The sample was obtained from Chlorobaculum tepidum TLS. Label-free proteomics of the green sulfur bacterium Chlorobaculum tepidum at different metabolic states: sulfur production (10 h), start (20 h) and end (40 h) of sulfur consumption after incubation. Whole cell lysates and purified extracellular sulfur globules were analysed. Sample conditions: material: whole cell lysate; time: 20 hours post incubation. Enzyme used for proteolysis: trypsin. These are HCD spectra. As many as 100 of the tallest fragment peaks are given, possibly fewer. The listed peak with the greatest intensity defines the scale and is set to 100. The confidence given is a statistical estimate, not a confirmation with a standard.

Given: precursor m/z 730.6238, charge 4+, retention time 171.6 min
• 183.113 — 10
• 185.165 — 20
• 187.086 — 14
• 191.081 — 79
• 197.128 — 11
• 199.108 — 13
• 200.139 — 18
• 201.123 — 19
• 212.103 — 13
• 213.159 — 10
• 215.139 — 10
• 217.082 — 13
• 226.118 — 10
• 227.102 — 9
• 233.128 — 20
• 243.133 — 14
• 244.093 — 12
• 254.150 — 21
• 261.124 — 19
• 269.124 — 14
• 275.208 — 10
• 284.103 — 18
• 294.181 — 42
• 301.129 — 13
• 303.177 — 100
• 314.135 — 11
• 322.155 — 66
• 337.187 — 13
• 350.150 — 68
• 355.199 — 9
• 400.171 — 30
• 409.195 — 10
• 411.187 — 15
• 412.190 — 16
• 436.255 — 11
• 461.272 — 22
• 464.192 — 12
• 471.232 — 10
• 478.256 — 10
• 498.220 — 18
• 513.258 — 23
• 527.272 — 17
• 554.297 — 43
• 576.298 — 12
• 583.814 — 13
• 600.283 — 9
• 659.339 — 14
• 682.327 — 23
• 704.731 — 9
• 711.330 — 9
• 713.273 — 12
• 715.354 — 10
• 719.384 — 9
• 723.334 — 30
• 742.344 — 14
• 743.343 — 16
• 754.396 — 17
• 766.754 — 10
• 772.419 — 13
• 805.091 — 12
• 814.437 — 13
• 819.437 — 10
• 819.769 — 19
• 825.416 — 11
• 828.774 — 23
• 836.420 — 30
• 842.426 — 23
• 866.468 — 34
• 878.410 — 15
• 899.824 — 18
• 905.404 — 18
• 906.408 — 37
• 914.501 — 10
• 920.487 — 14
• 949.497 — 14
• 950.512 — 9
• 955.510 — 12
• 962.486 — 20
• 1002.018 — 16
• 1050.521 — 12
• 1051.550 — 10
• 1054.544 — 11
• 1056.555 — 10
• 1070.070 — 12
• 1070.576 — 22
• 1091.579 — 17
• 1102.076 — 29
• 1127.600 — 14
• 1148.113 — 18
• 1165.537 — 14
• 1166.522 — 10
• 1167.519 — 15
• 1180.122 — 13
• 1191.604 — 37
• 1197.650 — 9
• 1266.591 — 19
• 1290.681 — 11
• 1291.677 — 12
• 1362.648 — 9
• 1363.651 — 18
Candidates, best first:
1. YWNPGVTVYGLHELVGNALIM(+15.99)DGEKK 99%
Molecular formula: C133H203N33O39S; Mass error: +0.8 ppm; Intensity explained: 31%; Precursor neutral mass: 2918.466 Da
Ions assigned:
b2: 350.150
a2: 322.155
y11: 1191.604
y7: 836.420
y6: 723.334
y20(2+): 1102.076
y20-CH4SO(2+) isotope: 1070.576
y4: 461.272
int PGV: 254.150
y23(3+) isotope: 819.769
y18(2+): 1002.018
y17(2+): 920.487
y11-CH4SO: 1127.600
int NPG: 269.124
y8: 949.497
y6-CH4SO: 659.339
y7-CH4SO: 772.419
y22(2+): 1180.122
b3: 464.192
y20-CH4SO(2+): 1070.070
y12 isotope: 1291.677
y5: 576.298
y12: 1290.681
int YGLH: 471.232
y19(2+): 1051.550
y23(3+): 819.437
y2: 275.208
int PGVT: 355.199